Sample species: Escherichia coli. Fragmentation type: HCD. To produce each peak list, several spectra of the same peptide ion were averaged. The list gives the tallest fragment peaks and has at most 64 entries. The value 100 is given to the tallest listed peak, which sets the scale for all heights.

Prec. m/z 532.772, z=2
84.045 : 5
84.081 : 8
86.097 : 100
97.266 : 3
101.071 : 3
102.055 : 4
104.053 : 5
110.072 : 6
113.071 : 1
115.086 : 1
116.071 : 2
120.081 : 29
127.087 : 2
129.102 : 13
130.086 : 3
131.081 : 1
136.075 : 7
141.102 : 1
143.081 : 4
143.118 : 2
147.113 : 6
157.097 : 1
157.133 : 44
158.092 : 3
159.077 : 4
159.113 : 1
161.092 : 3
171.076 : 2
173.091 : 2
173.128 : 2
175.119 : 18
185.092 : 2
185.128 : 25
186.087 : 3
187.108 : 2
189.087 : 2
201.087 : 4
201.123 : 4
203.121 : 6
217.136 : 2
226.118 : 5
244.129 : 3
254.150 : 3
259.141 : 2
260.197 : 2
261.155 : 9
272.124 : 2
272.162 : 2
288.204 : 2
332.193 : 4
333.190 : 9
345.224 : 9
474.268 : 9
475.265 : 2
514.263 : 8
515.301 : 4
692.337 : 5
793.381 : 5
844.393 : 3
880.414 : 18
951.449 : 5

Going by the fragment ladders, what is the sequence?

Precursor: m/z 532.772; charge: 2+; neutral mass: 1063.529 Da.

Start at 19.018 (water plus a proton) and follow the y series from the C-terminus:
y1 175.119: +156.101 = R
y2 288.204: +113.085 = L/I
y3 345.224: +57.020 = G
y4 474.268: +129.044 = E
y ion 692.337: +218.069 = possibly A + M(+15.99), or M + S
y ion 793.381: +101.044 = T
y ion 880.414: +87.033 = S
y ion 951.449: +71.035 = A
MH+ minus the last y ion: 113.09 = L/I

For the b series, read from the N-terminus and start from a proton (1.007):
b2 185.128: +184.121 = possibly A + L/I
b3 272.162: +87.034 = S

That gives LAST[218.069 Da]EGLR; these steps do not settle the rest. Leu and Ile weigh the same, so both are written L.

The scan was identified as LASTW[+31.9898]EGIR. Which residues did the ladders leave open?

Gap 218.069 -> W[+31.9898] (218.069)
Calculated mass 1063.530 Da; observed 1063.529 Da.

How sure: confident, 99%
Peak identities:
  84.045 imm. E-H2O
  86.097 imm. L/I
  102.055 imm. E
  131.081 internal AS-CO
  157.133 a2
  158.092 y1-NH3
  159.077 internal AS
  161.092 internal ST-CO
  171.076 internal ST-H2O
  175.119 y1
  185.128 b2
  189.087 internal ST
  254.150 b3-H2O
  272.162 b3
  288.204 y2
  345.224 y3
  474.268 y4
  475.265 y4 13C
  692.337 y5
  793.381 y6
  880.414 y7
  951.449 y8